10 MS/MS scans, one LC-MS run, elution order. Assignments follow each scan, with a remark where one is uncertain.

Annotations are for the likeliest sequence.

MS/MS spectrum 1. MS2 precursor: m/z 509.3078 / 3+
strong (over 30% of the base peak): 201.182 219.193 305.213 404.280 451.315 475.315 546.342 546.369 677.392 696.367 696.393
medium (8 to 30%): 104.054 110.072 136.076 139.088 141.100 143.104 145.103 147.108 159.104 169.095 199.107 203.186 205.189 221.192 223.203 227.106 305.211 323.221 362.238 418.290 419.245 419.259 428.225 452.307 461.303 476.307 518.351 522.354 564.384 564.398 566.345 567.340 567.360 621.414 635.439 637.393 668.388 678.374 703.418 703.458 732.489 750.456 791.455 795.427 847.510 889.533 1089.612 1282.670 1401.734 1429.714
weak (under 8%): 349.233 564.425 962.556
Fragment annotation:
451.315  y1 +K(+304.21)
564.398  y2 +L
621.414  y3 +G
750.456  y4 +E
847.510  y5 +P
418.290  b1 +(+304.21)-L
475.315  b2 +G
546.342  b3 +A
677.392  b4 +M
518.351  a3
104.054  imm. M
305.211  tag ion
Interpretation: (+304.21)-LGAMPEGLK(+304.21) at M+2 (high, 99%)

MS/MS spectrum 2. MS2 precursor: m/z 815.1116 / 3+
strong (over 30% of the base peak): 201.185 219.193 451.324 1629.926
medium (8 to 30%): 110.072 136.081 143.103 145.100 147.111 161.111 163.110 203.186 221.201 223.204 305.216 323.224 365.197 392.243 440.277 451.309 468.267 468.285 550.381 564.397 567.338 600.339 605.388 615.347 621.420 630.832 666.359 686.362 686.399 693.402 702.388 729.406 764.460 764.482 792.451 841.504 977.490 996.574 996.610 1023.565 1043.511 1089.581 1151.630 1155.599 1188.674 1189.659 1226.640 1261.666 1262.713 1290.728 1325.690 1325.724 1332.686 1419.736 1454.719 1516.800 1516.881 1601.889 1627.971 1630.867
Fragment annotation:
451.324  y1 +K(+304.21)
550.381  y2 +V
621.420  y3 +A
841.504  y5 +GY
392.243  b1 +(+304.21)-S
600.339  b3 +AH
365.197  b4^2+ +E
1155.599  b8
1226.640  b9 +A
1325.724  b10 +V
110.072  imm. H
Interpretation: (+304.21)-SAHELQQGAVEFGYAVK(+304.21) at M+1 (high, 99%)
Protein match: SLH domain-containing protein (Ahy_A05g021956, A0A445CZ39)
Species: Arachis hypogaea

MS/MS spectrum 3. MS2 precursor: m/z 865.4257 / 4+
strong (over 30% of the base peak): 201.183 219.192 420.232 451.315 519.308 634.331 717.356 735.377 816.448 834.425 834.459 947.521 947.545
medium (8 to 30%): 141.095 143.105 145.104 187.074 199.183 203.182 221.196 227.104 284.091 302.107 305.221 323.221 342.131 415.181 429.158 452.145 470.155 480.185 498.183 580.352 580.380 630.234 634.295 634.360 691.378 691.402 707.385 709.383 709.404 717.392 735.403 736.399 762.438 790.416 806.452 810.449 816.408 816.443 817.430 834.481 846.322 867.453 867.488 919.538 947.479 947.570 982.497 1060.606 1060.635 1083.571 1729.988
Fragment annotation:
451.315  y1 +K(+304.21)
580.352  y2 +E
709.404  y3 +E
810.449  y4 +T
867.488  y5 +G
982.497  y6 +D
420.232  b1 +(+304.21)-D
519.308  b2 +V
634.331  b3 +D
735.377  b4 +T
834.459  b5 +V
947.545  b6 +L
1060.606  b7 +I
691.402  y3-H2O
634.295  y9-NH3^2+
816.443  b5-H2O
707.385  a4
806.452  a5
919.538  a6
227.104  int PE
342.131  int PED
415.181  int N(+0.98)GEL
429.158  int SPED
630.234  int PEDSSN
Interpretation: (+304.21)-DVDTVLIGQN(+0.98)GELSPEDSSNTDGTEEK(+304.21) (medium, 70%); or (+304.21)-DVDTVLIGQNGELSPEDSSNTDGTEEK(+304.21) at M+1 (very low, 10%)
Protein match: Elongation factor Ts, mitochondrial (EFTS, A0A444YZQ9)
Species: Arachis hypogaea

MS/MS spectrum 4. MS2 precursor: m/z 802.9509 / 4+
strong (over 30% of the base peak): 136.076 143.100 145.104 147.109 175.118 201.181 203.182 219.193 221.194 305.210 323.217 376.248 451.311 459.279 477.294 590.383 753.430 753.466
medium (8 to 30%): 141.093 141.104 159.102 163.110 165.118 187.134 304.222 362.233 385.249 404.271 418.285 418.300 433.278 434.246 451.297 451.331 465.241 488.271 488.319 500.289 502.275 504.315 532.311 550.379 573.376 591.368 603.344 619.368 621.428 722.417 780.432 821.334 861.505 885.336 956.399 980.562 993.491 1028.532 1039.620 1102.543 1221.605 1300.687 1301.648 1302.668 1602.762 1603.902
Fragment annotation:
451.311  y1 +K(+304.21)
550.379  y2 +V
376.248  b1 +(+304.21)-A
477.294  b2 +T
590.383  b3 +L
753.430  b4 +Y
980.562  b6 +LN
1300.687  y19-H2O^2+
459.279  b2-H2O
136.076  imm. Y
305.210  tag ion
Interpretation: (+304.21)-ATLYLNTLGGDGSVVETDK(+304.21)DVK(+304.21) at M+1 (fairly high, 85%)

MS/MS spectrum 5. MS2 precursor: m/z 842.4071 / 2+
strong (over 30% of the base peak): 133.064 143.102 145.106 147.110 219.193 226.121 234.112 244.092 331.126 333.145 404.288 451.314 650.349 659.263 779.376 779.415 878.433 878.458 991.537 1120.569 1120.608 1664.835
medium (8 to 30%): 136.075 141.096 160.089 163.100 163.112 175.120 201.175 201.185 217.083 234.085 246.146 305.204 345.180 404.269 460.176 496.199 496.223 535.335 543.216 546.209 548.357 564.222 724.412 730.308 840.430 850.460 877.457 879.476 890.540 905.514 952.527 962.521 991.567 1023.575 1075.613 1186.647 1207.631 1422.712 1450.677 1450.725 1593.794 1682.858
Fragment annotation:
234.112  y2 +TN
564.222  y5 +SNQ(+0.98)
404.288  b1 +(+304.21)-V
650.349  b3 +MD
779.376  b4 +E
878.458  b5 +V
991.537  b6 +L
1120.569  b7 +E
1207.631  b8 +S
1450.725  b10 +NQ(+0.98)
217.083  y2-NH3
460.176  y4-NH3
546.209  y5-H2O
850.460  a5
1422.712  a10
331.126  int ESN
Interpretation: (+304.21)-VMDEVLESNQ(+0.98)TN (low, 55%); or (+304.21)-VMDEVLESN(+0.98)QTN (very low, 25%); or (+304.21)-VMDEVLESNQTN at M+1 (very low, 20%)

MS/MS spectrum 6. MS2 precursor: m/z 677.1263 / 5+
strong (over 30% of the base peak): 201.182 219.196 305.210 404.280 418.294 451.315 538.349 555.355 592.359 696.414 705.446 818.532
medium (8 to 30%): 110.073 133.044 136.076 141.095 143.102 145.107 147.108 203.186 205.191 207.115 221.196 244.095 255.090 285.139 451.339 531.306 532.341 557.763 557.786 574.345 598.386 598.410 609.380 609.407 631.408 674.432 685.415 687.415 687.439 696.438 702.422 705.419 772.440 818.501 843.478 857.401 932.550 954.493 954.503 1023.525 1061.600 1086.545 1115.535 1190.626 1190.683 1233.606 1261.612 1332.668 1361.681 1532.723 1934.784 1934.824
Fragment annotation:
451.315  y1 +K(+304.21)
598.386  y2 +F
685.415  y3 +S
772.440  y4 +S
418.294  b1 +(+304.21)-L
555.355  b2 +H
702.422  b3 +F
954.503  b5 +HD
1261.612  b7 +C(+57.02)F
1532.723  b10 +VN(+0.98)G
1934.824  b14-NH3
674.432  a3
1233.606  a7
110.073  imm. H
133.044  imm. C(cam)
305.210  tag ion
Interpretation: (+304.21)-LHFHDC(+57.02)FVN(+0.98)GC(+57.02)DGSVLLDDTSSFK(+304.21) at M+2 (medium, 80%); or (+304.21)-LHFHDC(+57.02)FVNGC(+57.02)DGSVLLDDTSSFK(+304.21) at M+3 (very low, 5%)

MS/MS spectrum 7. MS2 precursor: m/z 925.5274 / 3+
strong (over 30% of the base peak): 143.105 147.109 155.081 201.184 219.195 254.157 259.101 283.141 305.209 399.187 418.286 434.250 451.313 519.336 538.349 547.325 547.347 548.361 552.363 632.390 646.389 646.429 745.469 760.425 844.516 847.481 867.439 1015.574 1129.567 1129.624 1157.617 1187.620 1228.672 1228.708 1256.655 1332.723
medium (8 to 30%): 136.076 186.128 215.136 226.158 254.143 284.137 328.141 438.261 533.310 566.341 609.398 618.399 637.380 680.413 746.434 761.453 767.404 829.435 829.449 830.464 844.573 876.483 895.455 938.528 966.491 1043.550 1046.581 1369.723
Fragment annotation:
451.313  y1 +K(+304.21)
226.158  y1^2+
552.363  y2 +T
680.413  y3 +Q
1015.574  y17^2+
418.286  b1 +(+304.21)-I
533.310  b2 +D
632.390  b3 +V
745.469  b4 +I
1046.581  b7 +VSN(+0.98)
305.209  tag ion
Interpretation: (+304.21)-IDVIVSN(+0.98)AAANPSVDPILQTK(+304.21) (low, 40%)

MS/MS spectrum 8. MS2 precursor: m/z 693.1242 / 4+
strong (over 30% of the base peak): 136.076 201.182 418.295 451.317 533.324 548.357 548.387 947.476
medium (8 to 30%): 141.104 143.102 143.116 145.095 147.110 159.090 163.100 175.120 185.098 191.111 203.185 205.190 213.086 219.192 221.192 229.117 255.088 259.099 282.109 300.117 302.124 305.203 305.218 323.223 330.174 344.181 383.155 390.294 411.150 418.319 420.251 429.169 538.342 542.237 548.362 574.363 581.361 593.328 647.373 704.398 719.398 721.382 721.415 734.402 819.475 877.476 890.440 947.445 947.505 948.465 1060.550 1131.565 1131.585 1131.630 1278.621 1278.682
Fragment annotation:
451.317  y1 +K(+304.21)
548.362  y2 +P
418.295  b1 +(+304.21)-I
533.324  b2 +D
647.373  b3 +N
704.398  b4 +G
890.440  b6 +AD
947.476  b7 +G
1060.550  b8 +I
1131.585  b9 +A
1278.682  b10 +F
282.109  int PDS-H2O
300.117  int PDS
Interpretation: (+304.21)-IDNGADGIAFFIAAPDSEIPK(+304.21) (high, 99%)
Precursor mass error: -6.1 ppm
Cleavage: one end was not made by the enzyme

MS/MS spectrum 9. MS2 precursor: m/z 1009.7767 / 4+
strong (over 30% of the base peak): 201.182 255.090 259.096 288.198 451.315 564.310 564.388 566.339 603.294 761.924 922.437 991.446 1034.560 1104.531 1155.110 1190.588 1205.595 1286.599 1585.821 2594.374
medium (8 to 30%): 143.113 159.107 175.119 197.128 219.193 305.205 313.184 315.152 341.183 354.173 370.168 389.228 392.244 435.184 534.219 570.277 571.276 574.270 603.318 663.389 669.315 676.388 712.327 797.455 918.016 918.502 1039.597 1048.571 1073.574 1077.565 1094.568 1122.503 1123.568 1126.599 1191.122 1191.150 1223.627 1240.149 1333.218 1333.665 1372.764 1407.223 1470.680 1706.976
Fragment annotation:
175.119  y1 +R
288.198  y2 +L
564.310  y4 +EF
663.389  y5 +V
1034.560  y8 +EEI
1126.599  y16^2+
1155.110  y17^2+ +G
1240.149  y19^2+ +VA
2594.374  y20 +D
1333.218  y21^2+ +A
392.244  b1 +(+304.21)-S
922.437  b6
1223.627  b9 +SIT
991.446  b7-H2O
1104.531  b8-H2O
1205.595  b9-H2O
435.184  int TFAD
Interpretation: (+304.21)-SSEQGESITFADVAGVDEAK(+304.21)EELEEIVEFLR at M+1 (fairly high, 90%)

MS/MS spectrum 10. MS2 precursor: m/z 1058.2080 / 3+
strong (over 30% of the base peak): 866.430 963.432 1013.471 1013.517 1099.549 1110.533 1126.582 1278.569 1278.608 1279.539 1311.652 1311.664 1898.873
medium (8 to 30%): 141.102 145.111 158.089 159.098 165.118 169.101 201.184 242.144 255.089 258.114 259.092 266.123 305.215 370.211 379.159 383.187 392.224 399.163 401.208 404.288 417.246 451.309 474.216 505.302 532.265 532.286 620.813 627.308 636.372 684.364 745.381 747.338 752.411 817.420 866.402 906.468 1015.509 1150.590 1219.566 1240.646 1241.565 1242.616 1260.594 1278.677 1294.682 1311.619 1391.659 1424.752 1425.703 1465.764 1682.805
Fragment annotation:
417.246  y3 +LER
532.265  y4 +D
963.432  y9
1278.608  y12 +PAF
1391.659  y13 +I
404.288  b1 +(+304.21)-V
636.372  b3 +TM
866.430  b5 +DD
1013.471  b6 +F
1126.582  b7 +L
1311.652  b9 +NA
1424.752  b10 +L
158.089  y1-NH3
1260.594  y12-H2O
305.215  tag ion
Interpretation: (+304.21)-VTMDDFLNALQEVIPAFGASTDDLER at M+1 (fairly high, 85%); or (+304.21)-VTMDDFLNALQ(+0.98)EVIPAFGASTDDLER (very low, 5%)

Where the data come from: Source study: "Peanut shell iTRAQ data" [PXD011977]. The sample was prepared from Arachis hypogaea. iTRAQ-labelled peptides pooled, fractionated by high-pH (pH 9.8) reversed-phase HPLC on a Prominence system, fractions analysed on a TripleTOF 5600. Proteolysis: trypsin. Measurements were performed with TripleTOF 5600 as the instrument.